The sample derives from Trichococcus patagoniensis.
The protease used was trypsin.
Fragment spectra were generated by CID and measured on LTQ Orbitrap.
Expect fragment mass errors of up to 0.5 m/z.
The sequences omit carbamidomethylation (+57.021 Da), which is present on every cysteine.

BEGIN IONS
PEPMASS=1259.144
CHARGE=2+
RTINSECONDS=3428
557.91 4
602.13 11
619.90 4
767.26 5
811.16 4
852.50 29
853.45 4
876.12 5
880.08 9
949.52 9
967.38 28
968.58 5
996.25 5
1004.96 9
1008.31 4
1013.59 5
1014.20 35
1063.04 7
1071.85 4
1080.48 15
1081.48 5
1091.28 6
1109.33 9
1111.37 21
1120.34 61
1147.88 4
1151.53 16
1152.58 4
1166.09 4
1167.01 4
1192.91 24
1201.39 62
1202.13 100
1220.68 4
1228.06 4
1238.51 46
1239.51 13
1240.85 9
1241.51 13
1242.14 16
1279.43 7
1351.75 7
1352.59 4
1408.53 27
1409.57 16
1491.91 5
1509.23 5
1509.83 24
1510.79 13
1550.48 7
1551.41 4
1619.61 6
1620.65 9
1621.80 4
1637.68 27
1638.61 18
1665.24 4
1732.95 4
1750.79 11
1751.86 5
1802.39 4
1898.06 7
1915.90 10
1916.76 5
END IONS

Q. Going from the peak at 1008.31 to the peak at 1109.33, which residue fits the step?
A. Gap of 101.02 observed, consistent with residue mass 101.05 for threonine (T).

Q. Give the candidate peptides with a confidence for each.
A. DYPDEFIQTGISAIDHLNTLVR, probability 0.99

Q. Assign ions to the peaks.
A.
mz,ion
1201.39,y21++
1120.34,y20++
1238.51,y11
1014.20,y18++
852.50,y7
967.38,y8
1637.68,y15
1408.53,y13
1509.83,y14
1638.61,y15 iso1
1151.53,y10
1409.57,y13 iso1
1080.48,y9
1239.51,y11 iso1
1510.79,y14 iso1
602.13,y5 or b5-H2O
1750.79,y16
1915.90,b17
1004.96,y18-H2O++
880.08,b7
1620.65,y15-NH3
1109.33,b9
1279.43,b11
1898.06,y17
1351.75,y12
1550.48,b14
1091.28,b9-H2O
1619.61,y15-H2O
1081.48,y9 iso1
1751.86,y16 iso1
1916.76,b17 iso1
876.12,y16++
767.26,b6
1732.95,y16-H2O
1008.31,b8
1551.41,b14 iso1
1621.80,y15-NH3 iso1
1152.58,y10 iso1
1220.68,y11-H2O
853.45,y7 iso1
1352.59,y12 iso1

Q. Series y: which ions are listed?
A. y7, y8, y9, y10, y11, y12, y13, y14, y15, y16, y17, y18, y20 and y21.